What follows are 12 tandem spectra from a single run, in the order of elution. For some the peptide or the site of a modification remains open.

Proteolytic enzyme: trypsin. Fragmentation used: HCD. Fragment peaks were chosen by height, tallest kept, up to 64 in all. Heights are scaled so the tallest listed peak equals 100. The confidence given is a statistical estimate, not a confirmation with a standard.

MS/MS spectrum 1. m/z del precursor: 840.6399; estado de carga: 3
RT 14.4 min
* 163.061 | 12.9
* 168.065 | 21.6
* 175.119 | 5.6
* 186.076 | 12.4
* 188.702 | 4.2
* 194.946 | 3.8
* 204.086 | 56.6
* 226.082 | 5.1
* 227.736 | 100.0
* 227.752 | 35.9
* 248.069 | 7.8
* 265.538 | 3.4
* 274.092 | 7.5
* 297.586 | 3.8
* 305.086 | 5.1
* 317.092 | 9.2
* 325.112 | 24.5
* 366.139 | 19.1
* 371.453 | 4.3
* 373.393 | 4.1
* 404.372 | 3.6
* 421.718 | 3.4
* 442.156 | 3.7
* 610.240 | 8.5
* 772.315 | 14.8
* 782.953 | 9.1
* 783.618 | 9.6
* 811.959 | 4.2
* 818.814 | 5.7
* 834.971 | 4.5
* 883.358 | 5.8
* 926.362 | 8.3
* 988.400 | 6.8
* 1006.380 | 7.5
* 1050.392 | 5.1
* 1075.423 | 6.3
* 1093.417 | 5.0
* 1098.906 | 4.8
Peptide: SSC(cam)SSC(cam)SQSGSADGSSTN(deam)GC(cam)NHER, good
Precursor error: -0.0 ppm
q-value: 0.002
What each peak is: 175.119 y1 | 772.315 y6 | 988.400 y8 | 1075.423 y9 | 610.240 y11^2 | 818.814 y16^2 | 926.362 y18^2 | 1006.380 y19^2 | 1093.417 y21^2 | 317.092 b3-H2O | 834.971 prec-NH3^3

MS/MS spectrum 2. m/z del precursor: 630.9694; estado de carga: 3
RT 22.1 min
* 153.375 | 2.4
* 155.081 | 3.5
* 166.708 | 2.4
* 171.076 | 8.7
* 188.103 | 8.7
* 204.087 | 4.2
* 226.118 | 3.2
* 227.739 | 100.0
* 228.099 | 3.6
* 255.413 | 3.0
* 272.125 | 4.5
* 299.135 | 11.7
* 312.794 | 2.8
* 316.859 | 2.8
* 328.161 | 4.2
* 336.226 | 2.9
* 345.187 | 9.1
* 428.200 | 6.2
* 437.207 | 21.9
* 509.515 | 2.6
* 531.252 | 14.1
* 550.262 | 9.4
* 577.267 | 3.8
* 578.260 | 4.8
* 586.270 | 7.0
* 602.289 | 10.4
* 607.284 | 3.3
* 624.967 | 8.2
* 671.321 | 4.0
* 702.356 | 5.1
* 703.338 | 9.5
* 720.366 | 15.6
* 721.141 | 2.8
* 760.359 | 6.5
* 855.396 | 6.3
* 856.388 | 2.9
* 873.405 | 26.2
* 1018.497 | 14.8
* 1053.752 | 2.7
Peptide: GPP(ox)GPQGLP(ox)GQP(ox)GTAGEP(ox)GR, fair or GP(ox)PGPQGLP(ox)GQP(ox)GTAGEP(ox)GR, speculative
Positional isomers that this scan does not fully resolve.
What each peak is, taking the likeliest candidate: 345.187 y3 | 531.252 y5 | 602.289 y6 | 703.338 y7 | 760.359 y8 | 873.405 y9 | 437.207 y9^2 | 586.270 y12^2 | 671.321 y14^2 | 155.081 b2 | 550.262 b6 | 607.284 b7 | 720.366 b8 | 1018.497 b11 | 328.161 y3-NH3 | 855.396 y9-H2O | 428.200 y9-H2O^2 | 577.267 y12-H2O^2 | 702.356 b8-H2O | 624.967 prec-H2O^3 | 171.076 internal P(ox)G | 226.118 internal PQ | 272.125 internal P(ox)GT | 299.135 internal P(ox)GQ

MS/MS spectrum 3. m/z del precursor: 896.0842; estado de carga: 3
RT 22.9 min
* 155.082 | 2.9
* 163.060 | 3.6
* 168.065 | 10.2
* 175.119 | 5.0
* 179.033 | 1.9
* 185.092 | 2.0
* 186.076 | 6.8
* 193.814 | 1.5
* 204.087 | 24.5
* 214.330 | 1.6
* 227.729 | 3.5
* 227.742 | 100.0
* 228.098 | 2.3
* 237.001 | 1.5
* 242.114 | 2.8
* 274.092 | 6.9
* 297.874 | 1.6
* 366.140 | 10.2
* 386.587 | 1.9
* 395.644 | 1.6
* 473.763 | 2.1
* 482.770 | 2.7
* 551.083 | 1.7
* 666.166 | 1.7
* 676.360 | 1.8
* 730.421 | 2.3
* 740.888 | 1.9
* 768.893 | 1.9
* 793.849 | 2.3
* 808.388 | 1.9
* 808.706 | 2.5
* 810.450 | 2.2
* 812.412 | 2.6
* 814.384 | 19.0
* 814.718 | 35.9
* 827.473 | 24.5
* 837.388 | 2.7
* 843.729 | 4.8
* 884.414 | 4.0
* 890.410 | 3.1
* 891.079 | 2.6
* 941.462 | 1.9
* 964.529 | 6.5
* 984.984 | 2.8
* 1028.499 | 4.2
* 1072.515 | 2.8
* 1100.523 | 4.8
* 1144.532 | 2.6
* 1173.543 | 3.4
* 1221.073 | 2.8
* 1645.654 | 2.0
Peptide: ASSPGSGSSSGSNSGGAGSGSVHPGGTAGVLR, good
Precursor error: -1.2 ppm
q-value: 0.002
What each peak is: 175.119 y1 | 730.421 y8 | 827.473 y9 | 964.529 y10 | 482.770 y10^2 | 676.360 y15^2 | 768.893 y18^2 | 812.412 y19^2 | 941.462 y22^2 | 984.984 y23^2 | 1028.499 y24^2 | 1100.523 y26^2 | 1221.073 y29^2 | 814.384 y29^3 | 810.450 y9-NH3 | 473.763 y10-H2O^2 | 228.098 b3-H2O | 890.410 prec-NH3^3 | 242.114 internal SPG | 814.718 y29^3 M+1

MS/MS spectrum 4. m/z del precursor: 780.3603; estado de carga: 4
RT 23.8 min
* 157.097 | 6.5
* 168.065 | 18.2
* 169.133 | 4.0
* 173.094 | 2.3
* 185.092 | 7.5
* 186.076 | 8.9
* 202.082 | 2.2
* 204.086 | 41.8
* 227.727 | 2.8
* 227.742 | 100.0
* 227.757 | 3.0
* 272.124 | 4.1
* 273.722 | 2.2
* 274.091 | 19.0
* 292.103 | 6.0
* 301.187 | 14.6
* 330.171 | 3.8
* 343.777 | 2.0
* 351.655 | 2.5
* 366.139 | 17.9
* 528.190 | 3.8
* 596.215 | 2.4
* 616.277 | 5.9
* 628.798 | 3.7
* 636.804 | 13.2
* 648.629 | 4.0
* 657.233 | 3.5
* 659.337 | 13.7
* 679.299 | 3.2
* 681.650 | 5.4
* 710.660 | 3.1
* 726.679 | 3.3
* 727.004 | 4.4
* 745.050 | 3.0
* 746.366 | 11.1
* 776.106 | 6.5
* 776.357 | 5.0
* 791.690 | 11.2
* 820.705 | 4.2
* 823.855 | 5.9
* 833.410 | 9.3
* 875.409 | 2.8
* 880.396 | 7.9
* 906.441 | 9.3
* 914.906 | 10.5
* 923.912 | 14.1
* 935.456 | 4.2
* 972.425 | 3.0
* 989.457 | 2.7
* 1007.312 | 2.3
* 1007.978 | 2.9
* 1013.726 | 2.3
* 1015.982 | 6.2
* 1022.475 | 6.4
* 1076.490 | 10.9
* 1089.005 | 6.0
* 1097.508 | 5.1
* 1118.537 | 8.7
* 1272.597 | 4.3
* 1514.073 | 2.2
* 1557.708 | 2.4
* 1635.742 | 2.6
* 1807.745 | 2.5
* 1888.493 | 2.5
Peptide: SPSPSSPAAVN(deam)HHSSSDISPVSNESPSSSPGK, fair
What each peak is: 301.187 y3 | 659.337 y7 | 330.171 y7^2 | 746.366 y8 | 875.409 y9 | 989.457 y10 | 1076.490 y11 | 1272.597 y13 | 636.804 y13^2 | 185.092 b2 | 272.124 b3 | 823.855 b17^2 | 880.396 b18^2 | 923.912 b19^2 | 616.277 b19^3 | 648.629 b20^3 | 681.650 b21^3 | 710.660 b22^3 | 791.690 b24^3 | 820.705 b25^3 | 914.906 b19-H2O^2 | 157.097 a2 | 776.106 prec-NH3^4 | 776.357 prec-NH3^4 M+1

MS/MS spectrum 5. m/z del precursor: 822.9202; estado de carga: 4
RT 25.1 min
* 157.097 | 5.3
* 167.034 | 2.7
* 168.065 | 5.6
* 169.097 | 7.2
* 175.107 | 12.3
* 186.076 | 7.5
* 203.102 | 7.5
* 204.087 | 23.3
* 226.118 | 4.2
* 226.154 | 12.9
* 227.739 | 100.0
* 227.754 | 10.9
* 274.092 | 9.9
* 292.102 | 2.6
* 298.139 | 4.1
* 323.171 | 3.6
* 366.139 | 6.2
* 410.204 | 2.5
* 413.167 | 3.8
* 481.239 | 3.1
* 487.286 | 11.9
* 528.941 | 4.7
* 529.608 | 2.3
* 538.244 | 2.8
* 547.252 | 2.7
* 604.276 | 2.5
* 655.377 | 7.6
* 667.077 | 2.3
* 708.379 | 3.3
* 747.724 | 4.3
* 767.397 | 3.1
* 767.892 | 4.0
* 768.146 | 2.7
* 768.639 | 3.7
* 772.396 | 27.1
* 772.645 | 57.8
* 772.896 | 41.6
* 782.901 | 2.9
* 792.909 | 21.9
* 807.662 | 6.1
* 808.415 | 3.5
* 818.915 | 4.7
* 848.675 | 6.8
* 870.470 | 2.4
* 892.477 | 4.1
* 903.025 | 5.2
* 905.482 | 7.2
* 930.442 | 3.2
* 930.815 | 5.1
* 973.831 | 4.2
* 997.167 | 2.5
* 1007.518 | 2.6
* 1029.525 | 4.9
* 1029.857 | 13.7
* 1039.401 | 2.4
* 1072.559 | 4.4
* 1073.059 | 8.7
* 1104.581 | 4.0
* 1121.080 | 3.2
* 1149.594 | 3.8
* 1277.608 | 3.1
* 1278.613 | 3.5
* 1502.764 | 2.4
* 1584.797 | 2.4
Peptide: TTPAEN(deam)GVNHTATLAPKPPSQAPHSQPAPGSVK, fair or TTPAENGVN(deam)HTATLAPKPPSQAPHSQPAPGSVK, speculative
What each peak is, taking the likeliest candidate: 487.286 y5 | 655.377 y7 | 870.470 y9 | 1007.518 y10 | 1104.581 y11 | 1584.797 y16 | 792.909 y16^2 | 528.941 y16^3 | 905.482 y18^2 | 997.167 y30^3 | 1029.525 y31^3 | 772.396 y31^4 | 203.102 b2 | 175.107 a2 | 772.645 y31^4 M+1 | 772.896 y31^4 M+2 | 1029.857 y31^3 M+1

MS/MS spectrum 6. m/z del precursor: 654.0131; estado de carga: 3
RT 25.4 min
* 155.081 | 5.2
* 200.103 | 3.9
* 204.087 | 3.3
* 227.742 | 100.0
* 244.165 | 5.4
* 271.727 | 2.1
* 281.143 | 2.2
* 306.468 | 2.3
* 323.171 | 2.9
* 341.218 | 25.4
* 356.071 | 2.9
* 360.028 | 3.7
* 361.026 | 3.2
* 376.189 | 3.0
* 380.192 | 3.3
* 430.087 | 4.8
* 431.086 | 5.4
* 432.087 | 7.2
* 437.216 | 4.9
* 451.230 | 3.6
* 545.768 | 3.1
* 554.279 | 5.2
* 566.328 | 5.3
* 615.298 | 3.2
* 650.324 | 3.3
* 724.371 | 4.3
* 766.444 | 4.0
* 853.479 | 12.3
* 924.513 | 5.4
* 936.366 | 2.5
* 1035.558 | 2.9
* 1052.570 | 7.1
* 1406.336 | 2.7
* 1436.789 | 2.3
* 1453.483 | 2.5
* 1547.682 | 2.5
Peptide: QAGPPQATRQ(deam)ASISGPAPPK, tentative or QAGPPQ(deam)ATRQASISGPAPPK, speculative
What each peak is, taking the likeliest candidate: 244.165 y2 | 341.218 y3 | 566.328 y6 | 766.444 y8 | 853.479 y9 | 924.513 y10 | 200.103 b2 | 451.230 b5 | 650.324 b7 | 554.279 b11^2 | 545.768 b11-NH3^2 | 323.171 internal PPQ | 380.192 internal GPPQ

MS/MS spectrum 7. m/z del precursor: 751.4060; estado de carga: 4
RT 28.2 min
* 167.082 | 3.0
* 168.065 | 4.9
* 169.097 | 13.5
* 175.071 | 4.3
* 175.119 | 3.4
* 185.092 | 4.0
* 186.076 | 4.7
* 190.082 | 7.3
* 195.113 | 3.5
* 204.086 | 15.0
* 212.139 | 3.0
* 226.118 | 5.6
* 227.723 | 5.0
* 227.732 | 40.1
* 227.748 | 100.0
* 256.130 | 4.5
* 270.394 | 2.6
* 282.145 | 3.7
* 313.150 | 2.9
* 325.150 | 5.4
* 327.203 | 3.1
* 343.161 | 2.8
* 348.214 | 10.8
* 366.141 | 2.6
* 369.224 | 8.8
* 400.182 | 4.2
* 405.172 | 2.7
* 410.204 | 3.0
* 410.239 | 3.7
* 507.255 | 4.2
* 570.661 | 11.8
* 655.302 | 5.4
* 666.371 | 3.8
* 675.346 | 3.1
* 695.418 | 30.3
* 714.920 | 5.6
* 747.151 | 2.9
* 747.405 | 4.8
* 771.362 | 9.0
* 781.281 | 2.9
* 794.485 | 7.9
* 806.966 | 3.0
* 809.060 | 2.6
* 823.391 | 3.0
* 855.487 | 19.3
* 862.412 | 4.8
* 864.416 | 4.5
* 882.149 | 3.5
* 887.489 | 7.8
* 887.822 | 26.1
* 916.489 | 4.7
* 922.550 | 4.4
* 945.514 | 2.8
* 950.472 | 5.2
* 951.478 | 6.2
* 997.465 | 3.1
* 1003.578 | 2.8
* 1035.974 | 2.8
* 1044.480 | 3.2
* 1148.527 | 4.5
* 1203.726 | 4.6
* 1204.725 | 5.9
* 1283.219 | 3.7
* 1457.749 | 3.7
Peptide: PASSPPSQSASPAKPPSPGAPALQVPTKPPR, good
Precursor error: -1.2 ppm
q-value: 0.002
What each peak is: 175.119 y1 | 369.224 y3 | 695.418 y6 | 348.214 y6^2 | 794.485 y7 | 922.550 y8 | 1203.726 y11 | 714.920 y14^2 | 806.966 y16^2 | 855.487 y17^2 | 570.661 y17^3 | 1003.578 y20^2 | 887.489 y27^3 | 916.489 y28^3 | 945.514 y29^3 | 169.097 b2 | 256.130 b3 | 343.161 b4 | 997.465 b11 | 325.150 b4-H2O | 1148.527 b13-NH3 | 747.151 prec-NH3^4 | 226.118 internal PGA | 282.145 internal SPP | 313.150 internal PSQ | 327.203 internal PTK | 400.182 internal PSQS | 410.204 internal PPSQ | 410.239 internal KPPS | 507.255 internal PPSPGA | 747.405 prec-NH3^4 M+1 | 1204.725 y11 M+1

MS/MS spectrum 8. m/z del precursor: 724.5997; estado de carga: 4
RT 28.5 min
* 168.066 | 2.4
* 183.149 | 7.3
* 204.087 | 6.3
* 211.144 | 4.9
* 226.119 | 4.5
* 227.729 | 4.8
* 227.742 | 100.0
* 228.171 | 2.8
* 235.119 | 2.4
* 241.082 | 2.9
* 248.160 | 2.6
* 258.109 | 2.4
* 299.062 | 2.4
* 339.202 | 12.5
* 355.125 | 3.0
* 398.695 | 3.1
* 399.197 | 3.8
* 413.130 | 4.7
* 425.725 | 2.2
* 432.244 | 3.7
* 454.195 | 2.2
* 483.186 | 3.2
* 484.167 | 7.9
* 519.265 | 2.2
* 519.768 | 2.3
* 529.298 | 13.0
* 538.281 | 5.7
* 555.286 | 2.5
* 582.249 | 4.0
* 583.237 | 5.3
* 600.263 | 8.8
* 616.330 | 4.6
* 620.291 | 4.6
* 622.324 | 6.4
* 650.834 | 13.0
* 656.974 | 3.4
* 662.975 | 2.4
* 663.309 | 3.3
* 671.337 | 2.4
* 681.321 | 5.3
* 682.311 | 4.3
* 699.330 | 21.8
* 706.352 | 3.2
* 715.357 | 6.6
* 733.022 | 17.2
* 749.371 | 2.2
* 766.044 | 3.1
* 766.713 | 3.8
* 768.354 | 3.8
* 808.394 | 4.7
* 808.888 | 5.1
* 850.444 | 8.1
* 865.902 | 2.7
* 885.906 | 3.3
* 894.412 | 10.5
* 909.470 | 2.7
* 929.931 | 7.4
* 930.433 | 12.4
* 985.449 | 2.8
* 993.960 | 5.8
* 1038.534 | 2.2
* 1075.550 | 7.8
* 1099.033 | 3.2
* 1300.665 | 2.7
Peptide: QEN(deam)GAVVPLQAGDGEEGPAPQPHSPPSTK, good
Precursor error: +0.5 ppm
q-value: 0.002
What each peak is: 248.160 y2 | 432.244 y4 | 529.298 y5 | 616.330 y6 | 850.444 y8 | 425.725 y8^2 | 1075.550 y10 | 538.281 y10^2 | 622.324 y12^2 | 1300.665 y13 | 650.834 y13^2 | 715.357 y14^2 | 808.394 y16^2 | 865.902 y17^2 | 894.412 y18^2 | 929.931 y19^2 | 620.291 y19^3 | 993.960 y20^2 | 662.975 y20^3 | 1099.033 y22^2 | 733.022 y22^3 | 766.044 y23^3 | 258.109 b2 | 600.263 b6 | 699.330 b7 | 909.470 b9 | 706.352 y14-H2O^2 | 885.906 y18-NH3^2 | 985.449 y20-NH3^2 | 241.082 b2-NH3 | 355.125 b3-H2O | 413.130 b4-NH3 | 483.186 b5-H2O | 484.167 b5-NH3 | 582.249 b6-H2O | 583.237 b6-NH3 | 681.321 b7-H2O | 682.311 b7-NH3 | 671.337 a7 | 183.149 internal PL-CO | 211.144 internal PL | 226.119 internal PQ | 235.119 internal PH | 339.202 internal PLQ | 663.309 y20^3 M+1 | 808.888 y16^2 M+1 | 930.433 y19^2 M+1

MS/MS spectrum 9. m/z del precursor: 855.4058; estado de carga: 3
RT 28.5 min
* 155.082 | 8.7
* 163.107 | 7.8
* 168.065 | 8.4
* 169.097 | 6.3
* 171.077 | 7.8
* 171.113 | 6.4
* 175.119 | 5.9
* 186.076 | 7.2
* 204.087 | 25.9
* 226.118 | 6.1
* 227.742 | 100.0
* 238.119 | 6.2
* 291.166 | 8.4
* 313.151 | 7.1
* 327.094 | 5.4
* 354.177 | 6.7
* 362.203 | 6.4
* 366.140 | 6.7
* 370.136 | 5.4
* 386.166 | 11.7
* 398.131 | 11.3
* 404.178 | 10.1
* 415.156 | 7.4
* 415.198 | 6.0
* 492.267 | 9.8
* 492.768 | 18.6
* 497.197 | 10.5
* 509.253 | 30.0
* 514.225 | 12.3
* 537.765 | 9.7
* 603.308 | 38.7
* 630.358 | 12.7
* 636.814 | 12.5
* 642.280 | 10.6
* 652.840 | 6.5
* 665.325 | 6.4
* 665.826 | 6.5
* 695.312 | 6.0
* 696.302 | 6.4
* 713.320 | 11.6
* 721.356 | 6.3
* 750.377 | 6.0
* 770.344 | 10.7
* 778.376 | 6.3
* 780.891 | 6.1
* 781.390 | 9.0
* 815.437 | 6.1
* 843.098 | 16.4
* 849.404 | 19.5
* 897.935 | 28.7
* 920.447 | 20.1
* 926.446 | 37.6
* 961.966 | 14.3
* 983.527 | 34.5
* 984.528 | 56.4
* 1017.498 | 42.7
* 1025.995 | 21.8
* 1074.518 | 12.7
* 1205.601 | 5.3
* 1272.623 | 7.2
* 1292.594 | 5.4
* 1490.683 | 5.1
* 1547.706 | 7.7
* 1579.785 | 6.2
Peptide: no peptide assigned

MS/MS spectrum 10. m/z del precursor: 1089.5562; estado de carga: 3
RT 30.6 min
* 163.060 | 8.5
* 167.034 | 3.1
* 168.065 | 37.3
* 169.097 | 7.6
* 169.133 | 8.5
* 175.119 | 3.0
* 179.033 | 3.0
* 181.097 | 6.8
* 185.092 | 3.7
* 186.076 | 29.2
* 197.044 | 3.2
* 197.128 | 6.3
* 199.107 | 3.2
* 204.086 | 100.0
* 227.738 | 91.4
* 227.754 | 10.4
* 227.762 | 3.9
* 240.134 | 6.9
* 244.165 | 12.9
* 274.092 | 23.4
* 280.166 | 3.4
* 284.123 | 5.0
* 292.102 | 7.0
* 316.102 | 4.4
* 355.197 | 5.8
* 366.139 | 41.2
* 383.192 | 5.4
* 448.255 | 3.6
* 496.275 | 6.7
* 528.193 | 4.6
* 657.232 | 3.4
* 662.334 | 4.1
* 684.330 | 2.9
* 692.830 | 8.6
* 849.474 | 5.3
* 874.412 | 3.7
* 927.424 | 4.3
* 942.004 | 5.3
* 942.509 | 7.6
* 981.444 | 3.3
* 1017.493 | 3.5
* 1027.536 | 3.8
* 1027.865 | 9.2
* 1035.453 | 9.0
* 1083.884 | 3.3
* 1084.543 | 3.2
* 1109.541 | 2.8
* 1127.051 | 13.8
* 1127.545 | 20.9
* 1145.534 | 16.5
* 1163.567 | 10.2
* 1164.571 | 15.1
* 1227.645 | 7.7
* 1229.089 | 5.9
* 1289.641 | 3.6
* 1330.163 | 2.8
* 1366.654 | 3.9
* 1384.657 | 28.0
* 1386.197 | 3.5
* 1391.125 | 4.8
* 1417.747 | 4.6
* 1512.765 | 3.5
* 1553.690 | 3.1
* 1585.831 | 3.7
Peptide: ADPVLLN(deam)NHSNLKPAPTVPAAPSSPDTTSEPK, speculative or ADPVLLNN(deam)HSNLKPAPTVPAAPSSPDTTSEPK, speculative or ADPVLLNNHSN(deam)LKPAPTVPAAPSSPDTTSEPK, speculative
Positional isomers that this scan does not fully resolve.
What each peak is, taking the likeliest candidate: 244.165 y2 | 662.334 y6 | 874.412 y8 | 1145.534 y11 | 1384.657 y14 | 692.830 y14^2 | 1386.197 y27^2 | 1027.536 y30^3 | 284.123 b3 | 383.192 b4 | 496.275 b5 | 1289.641 b12 | 1417.747 b13 | 1585.831 b15 | 942.004 b18^2 | 355.197 y3-H2O | 1366.654 y14-H2O | 1083.884 prec-NH3^3 | 942.509 b18^2 M+1 | 1027.865 y30^3 M+1

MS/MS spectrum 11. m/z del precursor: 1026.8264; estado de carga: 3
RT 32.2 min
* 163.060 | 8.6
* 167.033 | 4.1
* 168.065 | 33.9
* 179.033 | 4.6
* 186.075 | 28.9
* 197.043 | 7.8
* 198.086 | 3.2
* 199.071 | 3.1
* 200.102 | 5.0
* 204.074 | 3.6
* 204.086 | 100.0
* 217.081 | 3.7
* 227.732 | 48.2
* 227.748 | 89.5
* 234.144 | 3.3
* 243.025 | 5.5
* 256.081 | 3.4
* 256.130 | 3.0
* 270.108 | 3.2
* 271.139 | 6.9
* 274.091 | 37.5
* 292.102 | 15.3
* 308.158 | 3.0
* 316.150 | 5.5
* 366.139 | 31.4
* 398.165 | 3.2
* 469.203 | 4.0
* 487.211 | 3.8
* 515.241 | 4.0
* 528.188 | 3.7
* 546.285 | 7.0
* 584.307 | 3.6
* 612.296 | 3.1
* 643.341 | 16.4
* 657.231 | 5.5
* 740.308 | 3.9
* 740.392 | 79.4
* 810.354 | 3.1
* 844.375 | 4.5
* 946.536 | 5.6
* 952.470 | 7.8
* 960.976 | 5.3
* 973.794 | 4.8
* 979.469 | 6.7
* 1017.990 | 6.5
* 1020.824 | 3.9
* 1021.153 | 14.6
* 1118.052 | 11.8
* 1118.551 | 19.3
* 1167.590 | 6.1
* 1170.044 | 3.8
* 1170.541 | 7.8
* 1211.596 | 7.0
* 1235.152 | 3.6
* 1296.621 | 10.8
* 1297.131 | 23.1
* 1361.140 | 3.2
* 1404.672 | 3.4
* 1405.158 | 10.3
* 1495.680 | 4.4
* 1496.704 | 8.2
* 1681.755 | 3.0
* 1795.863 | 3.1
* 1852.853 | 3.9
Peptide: AAQSEGNSVSLDFQNSYISKPDPPPSQSK, good
Precursor error: -0.1 ppm
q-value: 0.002
What each peak is: 234.144 y2 | 546.285 y5 | 643.341 y6 | 740.392 y7 | 952.470 y9 | 1167.590 y11 | 584.307 y11^2 | 1017.990 y18^2 | 1118.052 y20^2 | 1296.621 y24^2 | 1361.140 y25^2 | 1404.672 y26^2 | 979.469 y27^3 | 271.139 b3 | 487.211 b5 | 844.375 b9 | 1170.044 b22^2 | 1495.680 y28-NH3^2 | 469.203 b5-H2O | 1020.824 prec-H2O^3 | 1021.153 prec-NH3^3 | 316.150 internal SLD | 1118.551 y20^2 M+1 | 1170.541 b22^2 M+1 | 1297.131 y24^2 M+1

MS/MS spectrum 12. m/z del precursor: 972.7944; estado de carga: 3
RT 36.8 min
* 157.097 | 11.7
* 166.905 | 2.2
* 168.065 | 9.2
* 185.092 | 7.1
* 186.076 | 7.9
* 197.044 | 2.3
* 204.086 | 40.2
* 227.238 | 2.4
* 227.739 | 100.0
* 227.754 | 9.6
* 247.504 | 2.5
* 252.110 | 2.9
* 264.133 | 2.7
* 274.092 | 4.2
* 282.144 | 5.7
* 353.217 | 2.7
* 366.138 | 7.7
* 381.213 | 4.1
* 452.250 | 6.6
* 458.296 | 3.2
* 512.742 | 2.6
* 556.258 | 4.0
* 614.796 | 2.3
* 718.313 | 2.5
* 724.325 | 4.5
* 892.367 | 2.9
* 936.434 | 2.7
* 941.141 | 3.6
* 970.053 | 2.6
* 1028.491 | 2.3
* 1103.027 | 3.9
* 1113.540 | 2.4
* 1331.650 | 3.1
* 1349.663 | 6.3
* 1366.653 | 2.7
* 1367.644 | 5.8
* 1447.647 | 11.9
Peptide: SPPVAMETASTGVAAVPDALDHSSS(ph)PTLK, tentative or SPPVAMETASTGVAAVPDALDHSS(ph)SPTLK, speculative or SPPVAMETASTGVAAVPDALDHS(ph)SSPTLK, speculative
Positional isomers that this scan does not fully resolve.
What each peak is, taking the likeliest candidate: 458.296 y4 | 1447.647 y13 | 724.325 y13^2 | 1366.653 y27^2 | 185.092 b2 | 282.144 b3 | 381.213 b4 | 452.250 b5 | 1103.027 b23^2 | 1349.663 y13-H3PO4 | 264.133 b3-H2O | 157.097 a2 | 353.217 a4